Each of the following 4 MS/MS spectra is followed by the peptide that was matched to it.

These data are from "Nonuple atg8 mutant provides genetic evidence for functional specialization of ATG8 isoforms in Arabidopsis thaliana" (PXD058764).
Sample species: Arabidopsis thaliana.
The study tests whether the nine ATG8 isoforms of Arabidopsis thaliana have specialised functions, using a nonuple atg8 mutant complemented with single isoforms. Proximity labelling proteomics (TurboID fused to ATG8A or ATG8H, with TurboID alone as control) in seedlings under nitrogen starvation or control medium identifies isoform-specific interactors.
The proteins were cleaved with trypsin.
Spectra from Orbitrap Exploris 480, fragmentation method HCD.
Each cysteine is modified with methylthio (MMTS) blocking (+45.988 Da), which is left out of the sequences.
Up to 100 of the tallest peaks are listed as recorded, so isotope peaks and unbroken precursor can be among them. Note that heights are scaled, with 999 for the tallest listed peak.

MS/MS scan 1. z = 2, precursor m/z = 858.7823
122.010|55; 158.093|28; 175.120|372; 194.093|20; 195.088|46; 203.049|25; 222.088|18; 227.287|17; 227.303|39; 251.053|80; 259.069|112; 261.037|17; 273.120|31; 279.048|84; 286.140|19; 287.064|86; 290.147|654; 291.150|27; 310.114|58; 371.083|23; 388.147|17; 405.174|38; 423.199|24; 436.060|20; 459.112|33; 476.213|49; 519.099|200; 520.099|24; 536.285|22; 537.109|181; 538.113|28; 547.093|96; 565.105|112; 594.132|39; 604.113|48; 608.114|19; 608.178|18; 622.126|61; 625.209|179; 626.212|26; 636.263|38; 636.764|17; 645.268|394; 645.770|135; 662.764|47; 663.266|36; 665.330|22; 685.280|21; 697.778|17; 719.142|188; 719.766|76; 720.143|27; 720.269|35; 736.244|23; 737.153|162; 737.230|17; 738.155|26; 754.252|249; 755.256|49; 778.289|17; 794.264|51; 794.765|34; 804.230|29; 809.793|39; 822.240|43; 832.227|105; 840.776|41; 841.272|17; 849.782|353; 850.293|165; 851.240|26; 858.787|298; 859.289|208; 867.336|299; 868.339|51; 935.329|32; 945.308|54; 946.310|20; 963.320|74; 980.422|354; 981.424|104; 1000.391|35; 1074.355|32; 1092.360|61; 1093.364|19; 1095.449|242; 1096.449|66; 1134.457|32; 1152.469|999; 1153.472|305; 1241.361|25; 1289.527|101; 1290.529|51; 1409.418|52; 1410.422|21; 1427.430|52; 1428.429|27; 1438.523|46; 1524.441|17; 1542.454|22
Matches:
- ECCHGDLLECADDR (high, 99%)
Assignments:
m/z 158.093: y1-NH3
m/z 175.120: y1
m/z 195.088: int HG
m/z 251.053: a2
m/z 259.069: int CH-CO
m/z 261.037: b2-H2O
m/z 273.120: y2-NH3
m/z 279.048: b2
m/z 286.140: int GDL
m/z 287.064: int CH
m/z 290.147: y2
m/z 291.150: y2 M+1
m/z 310.114: int HGD
m/z 388.147: y3-NH3
m/z 405.174: y3
m/z 423.199: int HGDL
m/z 436.060: int CCH
m/z 459.112: int CHGD
m/z 476.213: y4
m/z 537.109: a4
m/z 538.113: a4 M+1
m/z 547.093: b4-H2O
m/z 565.105: b4
m/z 594.132: a5
m/z 604.113: b5-H2O
m/z 608.178: y5-NH3
m/z 622.126: b5
m/z 625.209: y5
m/z 626.212: y5 M+1
m/z 636.263: y11-H2O++
m/z 636.764: y11-H2O++ M+1
m/z 645.268: y11++
m/z 645.770: y11++ M+1
m/z 719.142: b6-H2O
m/z 719.766: y12++
m/z 720.143: b6-H2O M+1
m/z 720.269: y12++ M+1
m/z 736.244: y6-H2O
m/z 737.153: b6
m/z 737.230: y6-NH3
m/z 738.155: b6 M+1
m/z 754.252: y6
m/z 755.256: y6 M+1
m/z 794.264: y13++
m/z 794.765: y13++ M+1
m/z 832.227: b7-H2O
m/z 849.782: prec-H2O++
m/z 858.787: prec++
m/z 859.289: prec++ M+1
m/z 867.336: y7
m/z 868.339: y7 M+1
m/z 935.329: a8
m/z 945.308: b8-H2O
m/z 946.310: b8-H2O M+1
m/z 963.320: b8
m/z 980.422: y8
m/z 981.424: y8 M+1
m/z 1074.355: b9-H2O
m/z 1092.360: b9
m/z 1093.364: b9 M+1
m/z 1095.449: y9
m/z 1096.449: y9 M+1
m/z 1134.457: y10-H2O
m/z 1152.469: y10
m/z 1153.472: y10 M+1
m/z 1241.361: b10
m/z 1289.527: y11
m/z 1290.529: y11 M+1
m/z 1409.418: b12-H2O
m/z 1410.422: b12-H2O M+1
m/z 1427.430: b12
m/z 1428.429: b12 M+1
m/z 1438.523: y12
m/z 1524.441: b13-H2O
m/z 1542.454: b13

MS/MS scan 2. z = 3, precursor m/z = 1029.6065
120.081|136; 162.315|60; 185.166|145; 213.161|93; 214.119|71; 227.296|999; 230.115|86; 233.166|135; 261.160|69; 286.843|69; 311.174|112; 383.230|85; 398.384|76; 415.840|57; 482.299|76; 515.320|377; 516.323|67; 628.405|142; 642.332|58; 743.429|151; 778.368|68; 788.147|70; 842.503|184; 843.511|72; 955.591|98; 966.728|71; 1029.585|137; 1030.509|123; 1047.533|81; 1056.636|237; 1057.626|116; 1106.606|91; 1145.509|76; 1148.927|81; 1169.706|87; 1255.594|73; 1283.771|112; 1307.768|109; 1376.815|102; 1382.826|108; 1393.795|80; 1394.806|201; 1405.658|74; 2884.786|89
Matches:
- VISTVPIHLSIFSPNVVNLTLVDLPGLTK (fairly high, 90%)
Assignments:
m/z 120.081: imm. F
m/z 185.166: a2
m/z 213.161: b2
m/z 214.119: int NV
m/z 233.166: int IF-CO
m/z 261.160: int IF
m/z 311.174: int PNV
m/z 383.230: b4-H2O
m/z 482.299: b5-H2O
m/z 515.320: y5
m/z 516.323: y5 M+1
m/z 628.405: y6
m/z 743.429: y7
m/z 842.503: y8
m/z 843.511: y8 M+1
m/z 955.591: y9
m/z 1056.636: y10
m/z 1057.626: b20-H2O++
m/z 1169.706: y11
m/z 1283.771: y12
m/z 1307.768: b12
m/z 1376.815: b13-H2O
m/z 1382.826: y13
m/z 1394.806: b13

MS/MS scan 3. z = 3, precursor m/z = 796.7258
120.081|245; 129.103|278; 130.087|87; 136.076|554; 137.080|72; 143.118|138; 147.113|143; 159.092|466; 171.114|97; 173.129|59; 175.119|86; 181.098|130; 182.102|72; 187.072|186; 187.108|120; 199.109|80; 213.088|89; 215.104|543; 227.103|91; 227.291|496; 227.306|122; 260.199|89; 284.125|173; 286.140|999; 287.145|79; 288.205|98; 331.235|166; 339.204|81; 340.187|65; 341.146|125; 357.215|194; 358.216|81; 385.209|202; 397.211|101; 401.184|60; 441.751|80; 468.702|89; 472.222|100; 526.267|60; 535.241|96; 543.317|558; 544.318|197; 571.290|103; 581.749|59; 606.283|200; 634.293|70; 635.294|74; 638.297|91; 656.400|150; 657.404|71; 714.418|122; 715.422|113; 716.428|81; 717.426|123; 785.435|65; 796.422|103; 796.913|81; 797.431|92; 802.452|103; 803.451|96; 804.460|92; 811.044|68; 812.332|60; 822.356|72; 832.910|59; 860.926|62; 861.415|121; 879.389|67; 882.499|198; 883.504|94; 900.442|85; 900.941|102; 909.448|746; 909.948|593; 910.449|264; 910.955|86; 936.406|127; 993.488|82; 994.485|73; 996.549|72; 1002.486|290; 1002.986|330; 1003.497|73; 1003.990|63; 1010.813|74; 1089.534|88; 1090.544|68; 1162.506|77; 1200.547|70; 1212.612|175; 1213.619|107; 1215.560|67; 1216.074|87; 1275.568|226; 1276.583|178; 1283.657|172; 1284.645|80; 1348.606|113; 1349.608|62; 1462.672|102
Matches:
- VDAVWPGWGHASENPELPDALK (high, 99%)
Assignments:
m/z 129.103: y1-H2O
m/z 130.087: y1-NH3
m/z 143.118: int AV-CO
m/z 147.113: y1
m/z 159.092: imm. W
m/z 171.114: int AV
m/z 187.072: int DA
m/z 187.108: a2
m/z 199.109: int PE-CO
m/z 213.088: int PD
m/z 215.104: b2
m/z 227.103: int PE
m/z 260.199: y2
m/z 284.125: int PDA
m/z 286.140: b3
m/z 287.145: b3 M+1
m/z 331.235: y3
m/z 340.187: int PEL
m/z 341.146: int ENP
m/z 357.215: a4
m/z 358.216: a4 M+1
m/z 385.209: b4
m/z 397.211: int LPDA
m/z 441.751: y8++
m/z 472.222: int DAVW
m/z 535.241: int PGWGH
m/z 543.317: y5
m/z 544.318: y5 M+1
m/z 571.290: b5
m/z 606.283: int PGWGHA
m/z 656.400: y6
m/z 657.404: y6 M+1
m/z 785.435: y7
m/z 860.926: y16++
m/z 882.499: y8
m/z 883.504: y8 M+1
m/z 900.442: y17-H2O++
m/z 900.941: y17-NH3++
m/z 909.448: y17++
m/z 909.948: y17++ M+1
m/z 910.449: y17++ M+2
m/z 910.955: y17++ M+3
m/z 993.488: y18-H2O++
m/z 996.549: y9
m/z 1002.486: y18++
m/z 1002.986: y18++ M+1
m/z 1212.612: y11
m/z 1213.619: y11 M+1
m/z 1283.657: y12

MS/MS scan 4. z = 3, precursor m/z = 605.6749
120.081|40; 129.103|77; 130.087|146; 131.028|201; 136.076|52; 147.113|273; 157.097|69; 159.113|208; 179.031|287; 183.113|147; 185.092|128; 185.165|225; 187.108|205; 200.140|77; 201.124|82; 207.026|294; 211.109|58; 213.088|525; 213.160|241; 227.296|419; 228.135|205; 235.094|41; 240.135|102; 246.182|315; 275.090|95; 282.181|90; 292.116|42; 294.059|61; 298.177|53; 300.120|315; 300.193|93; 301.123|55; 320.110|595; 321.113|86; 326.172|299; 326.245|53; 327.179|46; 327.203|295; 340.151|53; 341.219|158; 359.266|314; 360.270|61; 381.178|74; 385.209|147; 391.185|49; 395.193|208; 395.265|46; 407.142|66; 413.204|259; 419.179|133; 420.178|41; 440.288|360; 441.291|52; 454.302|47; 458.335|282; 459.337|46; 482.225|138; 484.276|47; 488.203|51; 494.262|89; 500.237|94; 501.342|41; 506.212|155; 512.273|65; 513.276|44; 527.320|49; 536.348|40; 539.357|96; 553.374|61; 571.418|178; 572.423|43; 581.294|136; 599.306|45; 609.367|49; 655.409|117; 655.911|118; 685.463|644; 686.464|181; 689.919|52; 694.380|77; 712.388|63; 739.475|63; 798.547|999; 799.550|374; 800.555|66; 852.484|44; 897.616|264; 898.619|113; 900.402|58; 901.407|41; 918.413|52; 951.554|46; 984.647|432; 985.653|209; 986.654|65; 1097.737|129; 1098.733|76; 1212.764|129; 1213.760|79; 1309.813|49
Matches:
- GCIVSPDLSVLNLVIVK (high, 99%)
Assignments:
m/z 129.103: y1-H2O
m/z 130.087: y1-NH3
m/z 147.113: y1
m/z 157.097: int SP-CO
m/z 159.113: int VS-CO
m/z 179.031: a2
m/z 183.113: int LS-H2O
m/z 185.092: int SP
m/z 185.165: int IV-CO
m/z 187.108: int VS
m/z 200.140: int LN-CO
m/z 201.124: int LS
m/z 207.026: b2
m/z 213.088: int PD
m/z 213.160: int IV
m/z 228.135: int LN
m/z 246.182: y2
m/z 282.181: int IVS-H2O
m/z 292.116: a3
m/z 300.120: int SPD
m/z 300.193: int IVS
m/z 301.123: int SPD M+1
m/z 320.110: b3
m/z 321.113: b3 M+1
m/z 326.172: int PDL
m/z 326.245: int LVI
m/z 327.179: int PDL M+1
m/z 327.203: int VLN
m/z 341.219: int LNL
m/z 359.266: y3
m/z 360.270: y3 M+1
m/z 391.185: a4
m/z 413.204: int SPDL
m/z 419.179: b4
m/z 440.288: int VLNL
m/z 441.291: int VLNL M+1
m/z 458.335: y4
m/z 459.337: y4 M+1
m/z 488.203: b5-H2O
m/z 506.212: b5
m/z 512.273: int PDLSV
m/z 513.276: int PDLSV M+1
m/z 571.418: y5
m/z 572.423: y5 M+1
m/z 655.409: y12++
m/z 655.911: y12++ M+1
m/z 685.463: y6
m/z 686.464: y6 M+1
m/z 689.919: y13-H2O++
m/z 798.547: y7
m/z 799.550: y7 M+1
m/z 800.555: y7 M+2
m/z 897.616: y8
m/z 898.619: y8 M+1
m/z 900.402: b9-H2O
m/z 901.407: b9-H2O M+1
m/z 918.413: b9
m/z 984.647: y9
m/z 985.653: y9 M+1
m/z 986.654: y9 M+2
m/z 1097.737: y10
m/z 1098.733: y10 M+1
m/z 1212.764: y11
m/z 1213.760: y11 M+1
m/z 1309.813: y12